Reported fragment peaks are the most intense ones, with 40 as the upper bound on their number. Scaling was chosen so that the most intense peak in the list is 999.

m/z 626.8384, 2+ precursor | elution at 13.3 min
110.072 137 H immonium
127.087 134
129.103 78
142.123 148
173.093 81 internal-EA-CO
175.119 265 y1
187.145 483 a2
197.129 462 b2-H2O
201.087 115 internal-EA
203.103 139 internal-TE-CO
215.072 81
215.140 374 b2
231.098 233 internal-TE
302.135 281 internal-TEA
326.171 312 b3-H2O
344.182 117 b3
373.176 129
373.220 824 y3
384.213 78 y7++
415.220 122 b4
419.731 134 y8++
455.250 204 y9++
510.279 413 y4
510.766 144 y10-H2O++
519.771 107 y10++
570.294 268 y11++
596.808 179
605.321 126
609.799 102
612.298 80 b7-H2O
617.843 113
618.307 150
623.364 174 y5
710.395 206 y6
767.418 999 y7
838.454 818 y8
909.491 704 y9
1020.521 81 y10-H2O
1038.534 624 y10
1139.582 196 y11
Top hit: ITEAAGSLHPTR (confidence 99%)
Error: +4.1 ppm
Share of listed intensity explained: 88%
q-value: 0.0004
From protein: Phosphodiesterase/alkaline phosphatase D (NITINOP_1902, A0A0S4KUR1)
Location: 440-451
Residues the ladder does not order: P10-T11

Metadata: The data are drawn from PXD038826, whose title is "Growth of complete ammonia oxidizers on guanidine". The sample was taken from Candidatus Nitrospira inopinata. Cells lysed in urea/thiourea, reduced with DTT, alkylated with iodoacetamide, trypsin digested, desalted on C18 ZipTips; nanoLC-MS on Q Exactive HF, Orbitrap MS 350-1550 m/z at 120,000 resolution. Proteins were cut into peptides with trypsin. Setup: Q Exactive HF, HCD.